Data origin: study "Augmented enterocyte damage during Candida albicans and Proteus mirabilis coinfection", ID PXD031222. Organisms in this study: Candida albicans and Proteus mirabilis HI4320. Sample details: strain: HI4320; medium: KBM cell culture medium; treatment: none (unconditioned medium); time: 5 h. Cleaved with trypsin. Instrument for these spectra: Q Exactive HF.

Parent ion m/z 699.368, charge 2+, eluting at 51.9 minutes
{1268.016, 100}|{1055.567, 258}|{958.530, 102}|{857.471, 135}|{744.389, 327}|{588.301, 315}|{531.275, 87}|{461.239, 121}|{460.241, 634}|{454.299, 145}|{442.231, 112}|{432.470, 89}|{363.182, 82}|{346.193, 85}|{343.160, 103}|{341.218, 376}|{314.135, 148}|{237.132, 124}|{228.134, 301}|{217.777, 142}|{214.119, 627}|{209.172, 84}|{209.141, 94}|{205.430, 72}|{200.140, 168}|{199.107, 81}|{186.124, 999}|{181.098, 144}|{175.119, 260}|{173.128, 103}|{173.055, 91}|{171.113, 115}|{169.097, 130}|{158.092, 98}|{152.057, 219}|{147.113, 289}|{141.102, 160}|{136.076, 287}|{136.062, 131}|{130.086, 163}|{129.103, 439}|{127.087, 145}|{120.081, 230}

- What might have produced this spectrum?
  NVEPTLGVGAPTDK
Assignment confidence: near certain, 99%

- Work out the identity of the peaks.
  y1-H2O at 129.103, y1-NH3 at 130.086, int. AP-CO at 141.102, y1 at 147.113, int. AP at 169.097, int. LG at 171.113, int. PT-H2O at 181.098, a2 at 186.124, int. PT at 199.107, b2 at 214.119, int. VGA at 228.134, int. PTD at 314.135, b3 at 343.160, y3 at 363.182, y4-H2O at 442.231, y4 at 460.241, y5 at 531.275, y6 at 588.301, y8 at 744.389, y9 at 857.471, y10 at 958.530, y11 at 1055.567

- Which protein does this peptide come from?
  Protease (PMI1590, B4EYA4, Proteus mirabilis), residues 225 to 238.

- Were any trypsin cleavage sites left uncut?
  Missed cleavages: none.

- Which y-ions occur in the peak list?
  y1, y3, y4, y5, y6, y8, y9, y10 and y11.